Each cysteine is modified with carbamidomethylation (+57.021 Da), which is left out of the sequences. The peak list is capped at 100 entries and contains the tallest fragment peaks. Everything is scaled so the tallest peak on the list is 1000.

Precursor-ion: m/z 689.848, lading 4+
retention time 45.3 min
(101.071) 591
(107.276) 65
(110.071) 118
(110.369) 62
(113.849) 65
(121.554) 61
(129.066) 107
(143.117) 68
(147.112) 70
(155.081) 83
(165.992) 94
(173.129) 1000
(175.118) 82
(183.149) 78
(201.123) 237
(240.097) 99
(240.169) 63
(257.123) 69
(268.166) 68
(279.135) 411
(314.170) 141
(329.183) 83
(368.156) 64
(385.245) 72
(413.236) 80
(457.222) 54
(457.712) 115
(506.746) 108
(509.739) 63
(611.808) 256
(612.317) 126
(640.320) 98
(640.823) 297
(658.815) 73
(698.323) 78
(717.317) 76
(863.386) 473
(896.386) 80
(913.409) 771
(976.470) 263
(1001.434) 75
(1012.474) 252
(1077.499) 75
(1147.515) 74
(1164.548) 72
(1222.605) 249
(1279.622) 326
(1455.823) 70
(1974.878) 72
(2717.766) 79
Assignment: SLQQGAGLHQDTQIGPLVSQEQHER (prob. 0.90)
Elemental formula: C115H186N38O41
Calculated mass: 2755.3638 Da
Neutral mass: 2755.363 Da
Residues whose order the peaks leave open: S1-L2, Q4-I14, P16-L17, S19-Q20, E21-E24
Peak identities:
| m/z | ion |
|---|---|
| 101.07 | Imm-Q |
| 110.07 | Imm-H |
| 129.07 | GA internal |
| 155.08 | GP internal |
| 173.13 | a2 |
| 175.12 | y1 |
| 201.12 | b2 |
| 257.12 | QQ internal |
| 268.17 | IGP internal |
| 329.18 | b3 |
| 506.75 | y8++ |
| 611.81 | y10++ |
| 640.32 | y11++ |
| 698.32 | y5 |
| 896.39 | y7-NH3 |
| 913.41 | y7 |
| 1012.47 | y8 |
| 1222.61 | y10 |
| 1279.62 | y11 |

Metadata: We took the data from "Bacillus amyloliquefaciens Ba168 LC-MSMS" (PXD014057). Taxonomy: Bacillus amyloliquefaciens. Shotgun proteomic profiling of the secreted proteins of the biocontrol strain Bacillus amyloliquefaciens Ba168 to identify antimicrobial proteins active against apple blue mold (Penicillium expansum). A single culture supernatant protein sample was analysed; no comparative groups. Culture supernatant proteins precipitated with ammonium sulfate, FASP digestion with trypsin, C18 desalting; nanoLC-MS/MS on C18 (60 min gradient) with Q Exactive, positive mode, data-dependent top10 HCD. Sample conditions: strain: Ba168 (CGMCC 6462); material: culture supernatant proteins; medium: inorganic nitrogen medium (glucose, ammonium sulfate); time: 72 h; extract: ammonium sulfate precipitate, tryptic digest. Proteins were subjected to digestion with trypsin. Which instrument? Q Exactive.